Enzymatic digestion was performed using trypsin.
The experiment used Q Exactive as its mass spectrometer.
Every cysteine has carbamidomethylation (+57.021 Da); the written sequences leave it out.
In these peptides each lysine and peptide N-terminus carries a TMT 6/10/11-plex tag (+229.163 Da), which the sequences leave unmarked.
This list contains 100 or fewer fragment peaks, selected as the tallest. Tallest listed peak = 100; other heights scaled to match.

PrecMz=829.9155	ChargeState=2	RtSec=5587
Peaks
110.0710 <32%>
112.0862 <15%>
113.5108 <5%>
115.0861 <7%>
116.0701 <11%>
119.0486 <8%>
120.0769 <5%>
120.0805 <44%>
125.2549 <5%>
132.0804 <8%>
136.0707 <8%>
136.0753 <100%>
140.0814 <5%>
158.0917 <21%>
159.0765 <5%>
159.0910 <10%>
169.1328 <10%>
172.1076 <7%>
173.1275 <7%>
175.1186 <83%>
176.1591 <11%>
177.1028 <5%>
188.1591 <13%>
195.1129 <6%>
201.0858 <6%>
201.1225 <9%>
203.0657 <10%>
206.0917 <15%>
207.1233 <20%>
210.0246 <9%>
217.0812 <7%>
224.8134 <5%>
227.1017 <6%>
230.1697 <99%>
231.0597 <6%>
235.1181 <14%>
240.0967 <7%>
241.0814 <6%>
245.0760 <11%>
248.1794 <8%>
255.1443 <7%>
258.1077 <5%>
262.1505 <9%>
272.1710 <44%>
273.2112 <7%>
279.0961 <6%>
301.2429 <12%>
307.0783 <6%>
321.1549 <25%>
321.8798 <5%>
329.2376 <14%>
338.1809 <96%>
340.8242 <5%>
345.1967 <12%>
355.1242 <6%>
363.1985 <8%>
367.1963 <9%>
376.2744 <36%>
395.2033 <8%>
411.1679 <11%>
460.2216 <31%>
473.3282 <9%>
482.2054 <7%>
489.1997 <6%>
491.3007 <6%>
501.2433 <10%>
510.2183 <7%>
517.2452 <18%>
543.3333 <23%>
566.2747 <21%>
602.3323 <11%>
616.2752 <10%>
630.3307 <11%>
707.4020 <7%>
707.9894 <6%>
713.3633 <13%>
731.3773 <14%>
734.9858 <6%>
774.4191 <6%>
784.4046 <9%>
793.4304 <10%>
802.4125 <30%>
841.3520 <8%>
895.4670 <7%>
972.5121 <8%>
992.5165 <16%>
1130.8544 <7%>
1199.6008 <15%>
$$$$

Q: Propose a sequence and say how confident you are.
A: DDGLTAVAAYDYR, very strong

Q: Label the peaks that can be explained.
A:
Imm-R-NH3	112.0862
Imm-Y	136.0753
y1-NH3	158.0917
y1	175.1186
tag ion	230.1697
y2-NH3	321.1549
y2	338.1809
b1	345.1967
b2	460.2216
b3	517.2452
a4	602.3323
y4	616.2752
b4	630.3307
b5-H2O	713.3633
b5	731.3773
a6	774.4191
b6-H2O	784.4046
b6	802.4125
b8	972.5121
y11	1199.6008

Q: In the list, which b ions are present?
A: b1, b2, b3, b4, b5, b6 and b8.

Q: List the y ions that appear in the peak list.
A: y1, y2, y4 and y11.

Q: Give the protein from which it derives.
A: Plexin-A1 (PLXNA1, Q9UIW2), residues 431 to 443.

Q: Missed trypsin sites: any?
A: Missed cleavages: none.